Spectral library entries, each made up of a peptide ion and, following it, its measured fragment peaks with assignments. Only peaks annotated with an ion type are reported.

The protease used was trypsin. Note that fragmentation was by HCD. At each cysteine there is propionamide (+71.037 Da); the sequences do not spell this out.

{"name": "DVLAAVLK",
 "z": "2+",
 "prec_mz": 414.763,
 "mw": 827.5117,
 "peak_list": [[72.081,16,"imm(V)"],[84.081,8,"imm(K-NH3)"],[86.097,100,"imm(L/I)"],[129.102,9,"y1-H2O"],[130.087,4,"y1-NH3"],[147.112,10,"y1"],[157.134,3,"internal-LA-CO"],[171.113,3,"internal-AV"],[185.129,3,"internal-LA"],[187.108,56,"a2"],[215.103,9,"b2"],[242.150,9,"internal-AAV"],[256.166,7,"internal-LAA"],[260.197,11,"y2"],[355.234,11,"internal-VLAA"],[430.300,3,"y4"],[501.339,11,"y5"],[614.422,12,"y6"]]}
How sure: confident, 98%

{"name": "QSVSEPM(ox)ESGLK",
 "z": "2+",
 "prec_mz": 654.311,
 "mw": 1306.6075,
 "peak_list": [[101.071,36,"a1"],[129.102,100,"y1-H2O"],[130.086,31,"y1-NH3"],[147.113,54,"y1"],[188.102,21,"a2"],[198.087,61,"b2-H2O"],[199.071,24,"b2-NH3"],[216.098,46,"b2"],[297.155,56,"b3-H2O"],[315.166,21,"b3"],[317.218,21,"y3"],[385.170,30,"b4-NH3"],[404.250,61,"y4"],[533.298,27,"y5"],[645.305,70,"parent-H2O^2"],[888.412,20,"y8-H2O"],[906.419,21,"y8"],[993.454,90,"y9"],[1092.525,43,"y10"]]}
How sure: confident, 99%

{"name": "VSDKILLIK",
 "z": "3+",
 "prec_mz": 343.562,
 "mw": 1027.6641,
 "peak_list": [[72.081,100,"imm(V)"],[74.061,3,"y1^2"],[84.081,29,"imm(K-NH3)"],[86.097,93,"imm(L/I)"],[129.102,50,"y1-H2O"],[130.086,19,"y1-NH3"],[147.113,30,"y1"],[159.113,3,"a2"],[187.144,7,"y3^2"],[199.180,11,"internal-IL-CO"],[203.067,3,"internal-SD"],[227.174,8,"internal-IL"],[244.129,6,"internal-DK"],[260.197,11,"y2"],[340.260,5,"internal-ILL"],[373.280,5,"y3"],[444.248,5,"internal-SDKI"],[465.303,5,"y8^2"],[486.364,8,"y4"],[599.445,7,"y5"]]}
How sure: confident, 99%

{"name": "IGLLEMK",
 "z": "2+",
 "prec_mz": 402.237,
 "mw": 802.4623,
 "peak_list": [[84.045,2,"imm(E-H2O)"],[84.081,21,"imm(K-NH3)"],[86.097,100,"imm(L/I)"],[129.102,11,"y1-H2O"],[130.086,4,"y1-NH3"],[143.118,3,"a2"],[147.113,10,"y1"],[171.112,5,"b2"],[215.139,2,"internal-LE-CO"],[243.134,3,"internal-LE"],[278.153,8,"y2"],[284.196,3,"b3"],[389.185,3,"y3-H2O"],[407.195,2,"y3"],[413.236,2,"internal-GLLE"],[520.279,3,"y4"],[633.363,1,"y5"],[690.382,6,"y6"]]}
How sure: confident, 99%

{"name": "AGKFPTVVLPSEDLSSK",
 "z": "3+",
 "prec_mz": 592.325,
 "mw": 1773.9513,
 "peak_list": [[129.102,13,"y1-H2O"],[147.113,4,"y1"],[157.098,4,"internal-PS-CO"],[185.092,6,"internal-PS"],[234.145,5,"y2"],[321.177,11,"y3"],[397.245,6,"internal-PTVV"],[404.230,7,"b4"],[429.162,15,"internal-PSED"],[431.711,7,"y8^2"],[434.261,13,"y4"],[542.243,6,"internal-PSEDL"],[549.290,6,"y5"],[584.317,9,"b6-H2O"],[602.332,8,"b6"],[629.277,4,"internal-PSEDLS"],[678.330,9,"y6"],[683.387,8,"b7-H2O"],[701.396,49,"b7"],[765.361,22,"y7"],[782.455,7,"b8-H2O"],[800.465,38,"b8"],[844.405,8,"y8-H2O"],[862.414,100,"y8"],[913.543,5,"b9"],[975.497,8,"y9"]]}
How sure: confident, 99%

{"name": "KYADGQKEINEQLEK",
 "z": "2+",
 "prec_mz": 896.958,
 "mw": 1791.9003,
 "peak_list": [[129.102,100,"y1-H2O"],[147.113,26,"y1"],[258.145,35,"y2-H2O"],[276.157,44,"y2"],[389.239,40,"y3"],[478.228,82,"b4"],[517.302,21,"y4"],[663.311,25,"b6"],[760.384,34,"y6"],[791.400,20,"b7"],[873.462,20,"y7"],[920.450,25,"b8"],[1002.509,31,"y8"],[1130.603,31,"y9"],[1315.682,59,"y11"],[1404.675,20,"b12"],[1430.708,36,"y12"]]}
How sure: confident, 99%